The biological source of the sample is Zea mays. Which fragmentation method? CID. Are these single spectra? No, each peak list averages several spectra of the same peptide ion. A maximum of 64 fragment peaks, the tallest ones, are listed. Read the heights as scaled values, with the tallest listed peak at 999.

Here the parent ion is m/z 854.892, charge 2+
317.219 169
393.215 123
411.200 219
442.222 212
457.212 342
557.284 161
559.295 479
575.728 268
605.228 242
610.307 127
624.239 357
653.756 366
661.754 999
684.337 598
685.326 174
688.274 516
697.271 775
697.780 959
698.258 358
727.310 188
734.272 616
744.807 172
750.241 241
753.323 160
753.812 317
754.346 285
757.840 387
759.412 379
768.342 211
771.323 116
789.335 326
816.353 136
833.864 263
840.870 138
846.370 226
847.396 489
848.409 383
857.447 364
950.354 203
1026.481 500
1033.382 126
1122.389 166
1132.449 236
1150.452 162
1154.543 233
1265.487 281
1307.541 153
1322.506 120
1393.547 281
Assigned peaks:
559.30 y6
759.41 y8 +TV
605.23 b6
734.27 b7 +E
950.35 b9 +SE
1150.45 b11 +TV
1265.49 b12 +D
1322.51 b13 +G
1393.55 b14 +A
1033.38 b10-H2O
1132.45 b11-H2O
846.37 precursor-NH3^2+
Leading candidate: SISSDDESETVDGALAI, high, 90%
Formula: C69H113N17O33
Calculated monoisotopic mass: 1707.7687 Da
Intensity explained: 22%
Order not shown by the fragments: S1-D6, S8-E9, T10-V11, L15-I17